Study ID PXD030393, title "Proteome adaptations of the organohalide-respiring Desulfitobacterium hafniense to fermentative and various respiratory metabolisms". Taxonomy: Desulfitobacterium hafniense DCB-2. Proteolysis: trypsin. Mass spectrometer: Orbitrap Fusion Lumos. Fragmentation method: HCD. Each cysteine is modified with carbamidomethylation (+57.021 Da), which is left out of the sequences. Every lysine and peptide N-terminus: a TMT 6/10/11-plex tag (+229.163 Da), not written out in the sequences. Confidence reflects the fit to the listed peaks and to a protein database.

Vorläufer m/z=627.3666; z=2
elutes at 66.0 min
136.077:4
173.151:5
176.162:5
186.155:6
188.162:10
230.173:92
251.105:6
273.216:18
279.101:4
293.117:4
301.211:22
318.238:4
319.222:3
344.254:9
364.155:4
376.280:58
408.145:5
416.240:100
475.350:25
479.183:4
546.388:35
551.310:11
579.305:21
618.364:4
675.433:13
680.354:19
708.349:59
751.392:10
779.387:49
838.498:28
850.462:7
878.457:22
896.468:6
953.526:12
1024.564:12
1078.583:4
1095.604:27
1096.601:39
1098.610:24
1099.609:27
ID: ADYEAVK, almost certain
Molecular formula: C51[13C]8H94N10[15N]2O17; Precursor error: +9.4 ppm; Protein match: peptidylprolyl isomerase (Dhaf_0132, B8FZB8); Location: 268-274; Residues whose order the peaks leave open: none
Peak identities:
136.077:4 <Y immonium>
173.151:5 <n/a>
176.162:5 <n/a>
186.155:6 <n/a>
188.162:10 <n/a>
230.173:92 <intact tag>
251.105:6 <DY-CO internal>
273.216:18 <a1>
279.101:4 <DY internal>
293.117:4 <YE internal>
301.211:22 <b1>
318.238:4 <n/a>
319.222:3 <n/a>
344.254:9 <n/a>
364.155:4 <YEA internal>
376.280:58 <y1>
408.145:5 <DYE internal>
416.240:100 <b2>
475.350:25 <y2>
479.183:4 <DYEA internal>
546.388:35 <y3>
551.310:11 <a3>
579.305:21 <b3>
618.364:4 <parent-H2O(2+)>
675.433:13 <y4>
680.354:19 <a4>
708.349:59 <b4>
751.392:10 <a5>
779.387:49 <b5>
838.498:28 <y5>
850.462:7 <a6>
878.457:22 <b6>
896.468:6 <n/a>
953.526:12 <y6>
1024.564:12 <n/a>
1078.583:4 <n/a>
1095.604:27 <n/a>
1096.601:39 <n/a>
1098.610:24 <n/a>
1099.609:27 <n/a>